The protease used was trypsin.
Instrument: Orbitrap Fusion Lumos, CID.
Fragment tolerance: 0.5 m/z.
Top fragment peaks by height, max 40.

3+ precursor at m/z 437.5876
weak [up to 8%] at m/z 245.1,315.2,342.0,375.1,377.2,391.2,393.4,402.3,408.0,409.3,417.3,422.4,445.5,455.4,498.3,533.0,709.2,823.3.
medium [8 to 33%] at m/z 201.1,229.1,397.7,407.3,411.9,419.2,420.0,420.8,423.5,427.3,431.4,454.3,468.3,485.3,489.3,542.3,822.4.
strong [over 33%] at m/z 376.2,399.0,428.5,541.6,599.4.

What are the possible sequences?
IDLDHDLIK(tmt) [high]

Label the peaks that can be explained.
376.2 is y1, 489.3 is y2, 485.3 is y6²⁺, 541.6 is y7²⁺, 599.4 is y8²⁺, 342.0 is b3, 709.2 is b6, 822.4 is b7, 411.9 is b7²⁺, 468.3 is b8²⁺, 533.0 is y7-H2O²⁺, 201.1 is a2, 229.1 is b2 or b4²⁺, 377.2 is y1 iso1, 823.3 is b7 iso1

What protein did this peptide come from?
E3 ubiquitin/ISG15 ligase TRIM25 (Trim25, Q6P7B3), residues 326 to 334.

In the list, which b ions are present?
b3, b6, b7 and b8.

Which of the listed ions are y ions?
y1, y2, y6, y7 and y8.

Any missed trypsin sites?
There are none.